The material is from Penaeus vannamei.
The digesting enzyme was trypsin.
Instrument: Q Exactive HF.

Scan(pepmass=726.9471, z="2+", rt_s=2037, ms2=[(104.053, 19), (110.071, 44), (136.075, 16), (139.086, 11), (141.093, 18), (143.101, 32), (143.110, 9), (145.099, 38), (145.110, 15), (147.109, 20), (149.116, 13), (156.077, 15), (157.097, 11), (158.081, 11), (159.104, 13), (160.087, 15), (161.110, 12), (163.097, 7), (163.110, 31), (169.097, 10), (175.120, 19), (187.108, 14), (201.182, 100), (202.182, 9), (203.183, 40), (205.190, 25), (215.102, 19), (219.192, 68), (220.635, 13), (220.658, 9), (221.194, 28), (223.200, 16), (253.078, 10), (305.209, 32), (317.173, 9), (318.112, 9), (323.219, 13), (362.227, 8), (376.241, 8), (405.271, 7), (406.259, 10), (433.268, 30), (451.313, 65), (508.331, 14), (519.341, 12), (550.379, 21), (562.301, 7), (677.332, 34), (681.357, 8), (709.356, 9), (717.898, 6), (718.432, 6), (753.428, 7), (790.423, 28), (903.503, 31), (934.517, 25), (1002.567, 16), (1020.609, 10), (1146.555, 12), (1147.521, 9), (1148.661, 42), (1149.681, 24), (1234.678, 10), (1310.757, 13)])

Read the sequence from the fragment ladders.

With a charge of 2+, the precursor at m/z 726.9471 amounts to 1451.880 Da as a neutral molecule.

y ions in order from the C-terminus, measured from water plus a proton (19.018):
y1 451.313: +432.295 = K(+304.21)
y2 550.379: +99.066 = V
y(n) 1020.609: +470.230 = an unread stretch
From the last y ion up to MH+: 432.28 = Q with the terminal +304.21

b series, reading in from the N-terminus, initial value a proton (1.007):
b1 433.268: +432.261 = Q with the terminal +304.21
b2 562.301: +129.033 = E
b3 677.332: +115.031 = D
b4 790.423: +113.091 = L/I
b5 903.503: +113.080 = L/I
b6 1002.567: +99.064 = V
Mass difference, last b ion to MH+ minus H2O: 432.31 = K(+304.21)

We match the spectrum to [+304.2054]-QEDLLVK[+304.2054], calculated mass 1451.881 Da. The ladders do not distinguish L from I.

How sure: 95%
Assigned peaks:
451.313  y1+
550.379  y2+
1020.609  y6+
433.268  b1+
562.301  b2+
677.332  b3+
790.423  b4+
903.503  b5+
1002.567  b6+
405.271  a1+
718.432  parent-NH3++
305.209  intact tag